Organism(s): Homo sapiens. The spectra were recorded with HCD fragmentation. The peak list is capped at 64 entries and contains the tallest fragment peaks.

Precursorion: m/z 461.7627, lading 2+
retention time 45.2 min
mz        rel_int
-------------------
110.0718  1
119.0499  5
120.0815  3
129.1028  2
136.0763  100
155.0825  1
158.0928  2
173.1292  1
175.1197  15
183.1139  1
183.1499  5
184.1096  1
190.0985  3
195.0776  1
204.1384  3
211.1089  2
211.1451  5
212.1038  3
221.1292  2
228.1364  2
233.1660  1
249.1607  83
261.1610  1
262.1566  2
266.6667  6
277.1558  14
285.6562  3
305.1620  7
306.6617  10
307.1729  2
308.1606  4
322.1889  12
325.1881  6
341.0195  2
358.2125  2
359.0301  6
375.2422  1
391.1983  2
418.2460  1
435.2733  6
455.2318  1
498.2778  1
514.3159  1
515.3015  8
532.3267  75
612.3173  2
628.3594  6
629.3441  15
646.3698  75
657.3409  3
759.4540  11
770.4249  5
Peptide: YLNPLFR (confidence 99%)
Modifications: none
Molecular formula: C45H67N11O10
Calculated mass: 921.5072 Da
Precursor error: +3.9 ppm
Bond coverage: 6 of 6
Species: Homo sapiens
Order taken from the database: none
Annotated peaks:
120.0815: immonium F
136.0763: immonium Y
158.0928: y1-NH3
175.1197: y1
183.1499: int PL-CO
184.1096: int NP-CO
211.1451: int PL
212.1038: int NP
228.1364: int LN
233.1660: int LF-CO
249.1607: a2
261.1610: int LF
266.6667: y4++
277.1558: b2
305.1620: y2-NH3
322.1889: y2
325.1881: int LNP
358.2125: int PLF
391.1983: b3
418.2460: y3-NH3
435.2733: y3
514.3159: y4-H2O
515.3015: y4-NH3
532.3267: y4
629.3441: y5-NH3
646.3698: y5
759.4540: y6